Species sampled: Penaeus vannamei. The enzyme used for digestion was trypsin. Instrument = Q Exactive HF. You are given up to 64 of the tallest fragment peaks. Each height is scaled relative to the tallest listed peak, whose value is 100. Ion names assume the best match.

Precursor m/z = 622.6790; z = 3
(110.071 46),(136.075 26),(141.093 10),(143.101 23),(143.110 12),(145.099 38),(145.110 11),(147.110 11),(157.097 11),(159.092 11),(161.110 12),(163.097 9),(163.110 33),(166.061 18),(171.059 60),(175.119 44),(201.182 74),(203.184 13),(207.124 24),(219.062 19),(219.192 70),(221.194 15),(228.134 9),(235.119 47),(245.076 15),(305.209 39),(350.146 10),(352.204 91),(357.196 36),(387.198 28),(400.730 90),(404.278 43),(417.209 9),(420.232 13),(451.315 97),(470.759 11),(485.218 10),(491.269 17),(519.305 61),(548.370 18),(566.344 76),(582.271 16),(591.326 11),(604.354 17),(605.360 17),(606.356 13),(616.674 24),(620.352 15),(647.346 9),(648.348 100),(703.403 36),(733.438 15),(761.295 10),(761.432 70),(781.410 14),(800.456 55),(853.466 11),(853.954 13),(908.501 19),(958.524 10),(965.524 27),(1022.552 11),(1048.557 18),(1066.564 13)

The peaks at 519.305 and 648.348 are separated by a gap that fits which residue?
The peaks are 129.043 apart, matching glutamate (E) with residue mass 129.043.

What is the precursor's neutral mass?
The expression (m/z − 1.00728) × 3 evaluates to 1865.015 Da.

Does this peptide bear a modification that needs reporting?
Affirmative: an iTRAQ 8-plex tag on the N-terminus and an iTRAQ 8-plex tag on K11.

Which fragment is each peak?
451.315 (y1 +K[iTRAQ8plex]) | 566.344 (y2 +D) | 703.403 (y3 +H) | 352.204 (y3^2) | 800.456 (y4 +P) | 400.730 (y4^2) | 958.524 (y6 +GT) | 404.278 (b1 +[iTRAQ8plex]-V) | 519.305 (b2 +D) | 648.348 (b3 +E) | 761.432 (b4 +I) | 908.501 (b5 +F) | 965.524 (b6 +G) | 1066.564 (b7 +T) | 470.759 (y6-H2O^2) | 1048.557 (b7-H2O) | 620.352 (a3) | 733.438 (a4) | 616.674 (prec-H2O^3) | 207.124 (PH-CO internal) | 235.119 (PH internal) | 245.076 (DE internal) | 350.146 (PHD internal) | 110.071 (immonium H) | 305.209 (cleaved tag)

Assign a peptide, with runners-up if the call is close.
[iTRAQ8plex]-VDEIFGTPHDK[iTRAQ8plex] [firm, 99%]

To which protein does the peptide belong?
H/ACA ribonucleoprotein complex subunit (C7M84_016043, A0A423SP14), residues 73 to 83.